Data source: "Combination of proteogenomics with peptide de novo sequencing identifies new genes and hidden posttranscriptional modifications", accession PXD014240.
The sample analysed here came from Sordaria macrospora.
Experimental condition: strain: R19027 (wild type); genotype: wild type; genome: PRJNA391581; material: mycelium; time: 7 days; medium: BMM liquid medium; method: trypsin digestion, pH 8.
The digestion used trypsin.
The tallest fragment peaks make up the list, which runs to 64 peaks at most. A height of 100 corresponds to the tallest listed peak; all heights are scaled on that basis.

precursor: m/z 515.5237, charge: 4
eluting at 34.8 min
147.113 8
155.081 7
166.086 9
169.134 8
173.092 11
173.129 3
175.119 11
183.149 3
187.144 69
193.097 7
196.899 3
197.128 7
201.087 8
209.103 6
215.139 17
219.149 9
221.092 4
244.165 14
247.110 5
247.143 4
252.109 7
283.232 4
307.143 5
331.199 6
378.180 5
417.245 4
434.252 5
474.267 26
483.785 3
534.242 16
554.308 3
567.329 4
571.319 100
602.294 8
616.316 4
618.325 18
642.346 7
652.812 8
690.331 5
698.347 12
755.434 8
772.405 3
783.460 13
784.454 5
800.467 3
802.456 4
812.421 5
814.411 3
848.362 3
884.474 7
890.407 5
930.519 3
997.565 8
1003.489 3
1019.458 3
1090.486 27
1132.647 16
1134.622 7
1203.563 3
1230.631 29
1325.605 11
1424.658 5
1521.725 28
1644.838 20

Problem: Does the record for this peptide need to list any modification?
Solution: Negative.

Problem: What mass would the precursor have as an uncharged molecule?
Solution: 2058.066 Da, found by subtracting 1.00728 from the m/z and multiplying the difference by 4.

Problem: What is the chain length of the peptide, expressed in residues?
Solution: Residue count: 19.

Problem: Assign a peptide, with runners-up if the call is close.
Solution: TIAETSANHHLELAPGIER (90%)

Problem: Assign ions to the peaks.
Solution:
175.119	y1
417.245	y3
474.267	y4
571.319	y5
642.346	y6
755.434	y7
884.474	y8
997.565	y9
1134.622	y10
772.405	y14++
1644.838	y15
215.139	b2
652.812	b12++
814.411	y15-NH3++
197.128	b2-H2O
187.144	a2
155.081	PG internal
173.092	AE-CO internal
201.087	AE internal
252.109	NH internal

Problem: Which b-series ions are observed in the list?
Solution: b2 and b12.